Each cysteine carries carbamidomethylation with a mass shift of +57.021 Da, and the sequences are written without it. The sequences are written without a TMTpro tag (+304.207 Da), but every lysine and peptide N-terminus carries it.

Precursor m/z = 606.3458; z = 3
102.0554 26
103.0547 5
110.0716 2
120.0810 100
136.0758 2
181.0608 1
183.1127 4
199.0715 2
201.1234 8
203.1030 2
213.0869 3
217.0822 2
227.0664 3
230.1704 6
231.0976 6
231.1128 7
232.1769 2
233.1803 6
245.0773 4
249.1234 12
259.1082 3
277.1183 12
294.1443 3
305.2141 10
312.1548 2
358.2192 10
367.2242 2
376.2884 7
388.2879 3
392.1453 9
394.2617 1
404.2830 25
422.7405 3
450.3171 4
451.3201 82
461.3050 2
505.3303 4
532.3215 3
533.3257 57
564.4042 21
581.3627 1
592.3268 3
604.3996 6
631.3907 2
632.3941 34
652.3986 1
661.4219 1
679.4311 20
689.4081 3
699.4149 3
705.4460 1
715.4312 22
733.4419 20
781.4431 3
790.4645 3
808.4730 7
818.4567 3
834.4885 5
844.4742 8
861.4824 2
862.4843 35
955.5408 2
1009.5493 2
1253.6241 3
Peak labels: 102.0554 is E immonium, 120.0810 is F immonium, 183.1127 is int VT-H2O, 201.1234 is int VT, 203.1030 is int TE-CO, 213.0869 is int TE-H2O, 217.0822 is int ED-CO, 227.0664 is int ED-H2O, 231.0976 is int TE, 245.0773 is int ED, 249.1234 is int EF-CO, 259.1082 is int EF-H2O, 277.1183 is int EF, 305.2141 is tag ion, 376.2884 is a_1, 392.1453 is int FED, 404.2830 is b_1, 451.3201 is y_1, 505.3303 is a_2, 533.3257 is b_2, 564.4042 is y_2, 604.3996 is a_3, 632.3941 is b_3, 661.4219 is y_3-H2O, 679.4311 is y_3, 705.4460 is a_4, 715.4312 is b_4-H2O, 733.4419 is b_4, 790.4645 is y_4-H2O, 808.4730 is y_4, 834.4885 is a_5, 844.4742 is b_5-H2O, 862.4843 is b_5, 955.5408 is y_5, 1009.5493 is b_6, 1253.6241 is b_8
Best match: VEVTEFEDIK (confidence 99%)
Modified residues: only the fixed ones
Chemical formula: C70[13C]14H135N13[15N]4O26
Theoretical neutral mass: 1816.0115 Da
Precursor mass error: +2.2 ppm
Matched intensity: 87%
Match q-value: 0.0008
Measured neutral mass: 1816.016 Da
Order not fixed by the main ion series: none

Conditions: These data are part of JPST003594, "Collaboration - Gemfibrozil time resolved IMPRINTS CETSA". Organism: Homo sapiens. Time-resolved IMPRINTS-CETSA (thermal shift proteomics) study of PC3 prostate cancer cells treated with 1 mM gemfibrozil, to find proteins whose thermal stability changes over time after treatment. DMSO control and four treatment times (30 min, 2 h, 6 h, 12 h) in three biological replicates were TMT16-multiplexed per heating temperature and fractionated before LC-MS. Conditions of this sample: strain: PC3; fraction: 5. The sample was digested using trypsin. Mass spectrometer Q Exactive, fragmentation HCD.